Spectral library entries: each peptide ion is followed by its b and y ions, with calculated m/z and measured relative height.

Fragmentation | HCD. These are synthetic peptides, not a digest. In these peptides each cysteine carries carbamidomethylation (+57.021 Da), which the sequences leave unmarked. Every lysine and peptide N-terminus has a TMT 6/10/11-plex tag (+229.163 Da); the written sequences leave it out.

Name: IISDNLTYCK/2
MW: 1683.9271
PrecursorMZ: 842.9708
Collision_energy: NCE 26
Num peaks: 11
343.254 100 b1
376.276 25 y1
456.338 50 b2
536.306 25 y2
658.397 75 b4
699.370 25 y3
800.417 50 y4
885.524 25 b6
1027.544 75 y6
1229.603 50 y8
1342.687 50 y9

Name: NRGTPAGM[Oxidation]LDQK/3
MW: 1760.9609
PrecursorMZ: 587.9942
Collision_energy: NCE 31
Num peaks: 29
250.661 6 b2++
252.671 3 y2++
279.172 4 b3++
310.184 4 y3++
329.695 12 b4++
366.726 3 y4++
376.276 38 y1
378.222 1 b5++
413.740 11 b6++
440.244 4 y5++
442.251 12 b7++
468.755 2 y6++
504.334 98 y2
515.769 37 b8++
552.800 12 y8++
572.311 20 b9++
619.361 67 y3
629.824 100 b10++
658.383 7 b4
693.854 10 b11++
732.445 29 y4
826.473 8 b6
879.481 2 y5
883.495 8 b7
936.502 5 y6
1007.539 2 y7
1030.530 5 b8
1104.592 4 y8
1258.641 2 b10

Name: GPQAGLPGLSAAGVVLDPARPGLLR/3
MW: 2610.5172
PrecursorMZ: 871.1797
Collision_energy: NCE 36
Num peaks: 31
175.119 10 y1
287.192 5 b1
440.280 100 y8++
512.303 4 b3
555.361 8 y5
583.340 5 b4
603.870 1 y11++
640.362 9 b5
753.446 30 b6
796.468 1 y16++
850.498 1 b7
879.552 17 y8
907.520 4 b8
930.047 11 y19++
986.589 1 y20++
994.579 1 y9
1015.099 4 y21++
1020.604 4 b9
1029.089 2 b20++
1050.618 3 y22++
1107.636 3 b10
1162.668 2 b23++
1163.174 5 y24++
1178.673 2 b11
1206.732 2 y11
1219.210 5 b24++
1249.710 2 b12
1306.732 2 b13
1405.800 2 b14
1504.869 1 b15
1732.979 11 b17

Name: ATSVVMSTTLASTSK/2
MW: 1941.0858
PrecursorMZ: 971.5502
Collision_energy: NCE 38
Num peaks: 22
301.207 61 b1
376.276 100 y1
402.255 34 b2
463.308 32 y2
489.287 71 b3
564.355 22 y3
588.355 76 b4
651.387 34 y4
687.424 64 b5
722.425 25 y5
818.464 24 b6
835.509 12 y6
905.496 16 b7
936.556 10 y7
1006.544 5 b8
1037.604 6 y8
1107.592 6 b9
1124.636 11 y9
1220.676 2 b10
1255.677 11 y10
1291.713 4 b11
1354.745 6 y11

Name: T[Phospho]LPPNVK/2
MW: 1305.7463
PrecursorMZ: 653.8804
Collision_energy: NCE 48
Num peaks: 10
343.724 11 y4++
376.276 100 y1
392.250 11 y5++
411.184 24 b1
475.344 32 y2
524.268 2 b2
589.387 29 y3
686.440 66 y4
783.493 45 y5
896.577 4 y6